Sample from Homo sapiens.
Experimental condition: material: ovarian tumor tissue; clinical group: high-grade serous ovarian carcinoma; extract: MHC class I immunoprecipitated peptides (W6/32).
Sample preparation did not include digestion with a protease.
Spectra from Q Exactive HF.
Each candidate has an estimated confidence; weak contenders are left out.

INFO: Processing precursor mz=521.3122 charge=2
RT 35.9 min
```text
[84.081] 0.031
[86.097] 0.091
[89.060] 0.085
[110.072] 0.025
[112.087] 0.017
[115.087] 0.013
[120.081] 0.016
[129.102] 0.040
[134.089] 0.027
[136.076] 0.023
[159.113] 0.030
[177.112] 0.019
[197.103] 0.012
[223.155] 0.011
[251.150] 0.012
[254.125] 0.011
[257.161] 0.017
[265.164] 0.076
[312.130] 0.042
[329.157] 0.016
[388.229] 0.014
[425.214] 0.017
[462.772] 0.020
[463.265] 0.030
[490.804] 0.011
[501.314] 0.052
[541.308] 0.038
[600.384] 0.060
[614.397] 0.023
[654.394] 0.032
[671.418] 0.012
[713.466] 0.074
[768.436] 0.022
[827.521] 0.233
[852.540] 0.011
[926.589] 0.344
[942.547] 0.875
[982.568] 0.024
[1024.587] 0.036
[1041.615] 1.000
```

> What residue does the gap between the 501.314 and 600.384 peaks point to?
That is a gap of 99.070, so it matches valine (V) (residue mass 99.068).

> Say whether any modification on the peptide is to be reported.
No reportable modification.

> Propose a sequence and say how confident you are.
DGRLVINRV
Confidence: very strong, 99%

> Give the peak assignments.
86.097 L/I immonium; 112.087 R-NH3 immonium; 257.161 y2-NH3; 312.130 b3-NH3; 329.157 b3; 388.229 y3; 425.214 b4-NH3; 462.772 b8²⁺; 501.314 y4; 541.308 b5; 600.384 y5; 654.394 b6; 713.466 y6; 768.436 b7; 852.540 y7-NH3; 926.589 y8; 1041.615 parent

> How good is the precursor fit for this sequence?
That is an error of +0.7 ppm, since the calculated m/z is 521.3118.

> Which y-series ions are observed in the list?
y3, y4, y5, y6 and y8.

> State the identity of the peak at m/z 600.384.
m/z 600.384 represents y5, namely the last 5 residues (VINRV), charge 1+.